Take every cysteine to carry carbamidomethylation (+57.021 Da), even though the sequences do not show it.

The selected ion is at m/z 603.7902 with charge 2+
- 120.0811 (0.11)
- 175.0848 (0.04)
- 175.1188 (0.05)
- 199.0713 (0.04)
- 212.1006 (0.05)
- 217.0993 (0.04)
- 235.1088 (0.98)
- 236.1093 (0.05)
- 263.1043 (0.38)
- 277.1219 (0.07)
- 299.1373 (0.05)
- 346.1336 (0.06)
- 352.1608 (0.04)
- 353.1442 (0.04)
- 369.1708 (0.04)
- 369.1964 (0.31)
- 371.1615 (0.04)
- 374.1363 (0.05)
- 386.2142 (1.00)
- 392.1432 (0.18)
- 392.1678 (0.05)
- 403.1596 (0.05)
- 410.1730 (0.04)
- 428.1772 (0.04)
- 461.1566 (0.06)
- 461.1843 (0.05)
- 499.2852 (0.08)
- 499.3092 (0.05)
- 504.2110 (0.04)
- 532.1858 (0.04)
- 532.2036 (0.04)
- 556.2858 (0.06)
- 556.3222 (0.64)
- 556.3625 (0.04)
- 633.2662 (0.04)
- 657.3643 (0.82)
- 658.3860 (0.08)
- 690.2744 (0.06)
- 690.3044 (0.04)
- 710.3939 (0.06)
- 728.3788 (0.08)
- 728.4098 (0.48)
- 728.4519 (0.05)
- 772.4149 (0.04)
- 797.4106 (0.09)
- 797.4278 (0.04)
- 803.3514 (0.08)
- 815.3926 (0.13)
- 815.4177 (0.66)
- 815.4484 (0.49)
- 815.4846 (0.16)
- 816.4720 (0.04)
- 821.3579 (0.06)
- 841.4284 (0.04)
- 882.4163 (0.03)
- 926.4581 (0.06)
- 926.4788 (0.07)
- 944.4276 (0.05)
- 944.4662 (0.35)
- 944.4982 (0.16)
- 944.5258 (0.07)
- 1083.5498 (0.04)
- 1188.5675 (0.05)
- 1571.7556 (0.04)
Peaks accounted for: y1 175.1188; y3 386.2142; y5 556.3222; y6 657.3643; y7 728.4098; y8 815.4484; y9 944.4662; b2 263.1043; b3 392.1432; b8 821.3579; y7-H2O 710.3939; y8-H2O 797.4278; y9-H2O 926.4788; b3-H2O 374.1363; b5-H2O 532.2036; b7-H2O 690.2744; b8-H2O 803.3514; a2 235.1088; int PN 212.1006; immonium F 120.0811; a2 13C 236.1093
Candidates, best first:
#1 DFESATGIPNR 0.99
Modified residues: none
Mass error: -1.5 ppm
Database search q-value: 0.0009

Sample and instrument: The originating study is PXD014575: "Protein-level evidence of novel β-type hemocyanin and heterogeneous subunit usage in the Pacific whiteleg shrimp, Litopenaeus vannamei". The sample derives from Penaeus vannamei. Sample conditions: material: hemolymph. Peptides were generated by digestion with trypsin. Note that the instrument was TripleTOF 5600.